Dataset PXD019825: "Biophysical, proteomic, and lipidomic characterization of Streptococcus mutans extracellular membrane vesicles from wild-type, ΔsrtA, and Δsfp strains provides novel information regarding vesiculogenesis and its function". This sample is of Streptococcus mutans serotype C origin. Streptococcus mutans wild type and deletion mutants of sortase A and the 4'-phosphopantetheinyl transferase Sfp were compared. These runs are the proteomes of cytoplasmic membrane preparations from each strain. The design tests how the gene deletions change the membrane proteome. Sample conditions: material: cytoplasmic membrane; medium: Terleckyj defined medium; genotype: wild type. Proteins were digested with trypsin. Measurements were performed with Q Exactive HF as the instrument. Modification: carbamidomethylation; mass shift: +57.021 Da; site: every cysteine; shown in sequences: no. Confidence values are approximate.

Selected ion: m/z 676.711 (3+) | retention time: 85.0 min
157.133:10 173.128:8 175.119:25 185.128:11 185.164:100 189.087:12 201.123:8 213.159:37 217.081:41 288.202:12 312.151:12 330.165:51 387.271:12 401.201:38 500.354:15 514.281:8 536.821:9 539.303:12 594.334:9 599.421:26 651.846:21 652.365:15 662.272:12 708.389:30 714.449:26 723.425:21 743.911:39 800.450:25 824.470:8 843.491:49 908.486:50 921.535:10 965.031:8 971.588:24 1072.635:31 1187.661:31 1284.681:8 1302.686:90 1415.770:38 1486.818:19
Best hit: VLSELAIDDTKEDVIVLR
Estimated confidence: 0.99
Modified residues: none | Chemical formula: C89H154N22O31 | Share of listed intensity explained: 90% | Bonds covered: 16 of 17 | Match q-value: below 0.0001 | Protein match: 3'-5' exoribonuclease YhaM family protein (IGS65_006085, A0AAX1K0H1) | Location: 227-244 | Taxon: Streptococcus mutans | Measured neutral mass: 2027.111 Da | Stretches of unproven order: S3-E4
Assigned peaks:
- 175.119: y1
- 288.202: y2
- 387.271: y3
- 500.354: y4
- 599.421: y5
- 714.449: y6
- 843.491: y7
- 971.588: y8
- 1072.635: y9
- 536.821: y9(2+)
- 1187.661: y10
- 594.334: y10(2+)
- 1302.686: y11
- 651.846: y11(2+)
- 1415.770: y12
- 708.389: y12(2+)
- 1486.818: y13
- 743.911: y13(2+)
- 800.450: y14(2+)
- 908.486: y16(2+)
- 965.031: y17(2+)
- 213.159: b2
- 1284.681: y11-H2O
- 185.164: a2
- 157.133: LA-CO internal
- 173.128: LS-CO internal
- 185.128: LA internal
- 189.087: SE-CO internal
- 201.123: LS internal
- 217.081: SE internal
- 330.165: LSE internal
- 401.201: SELA internal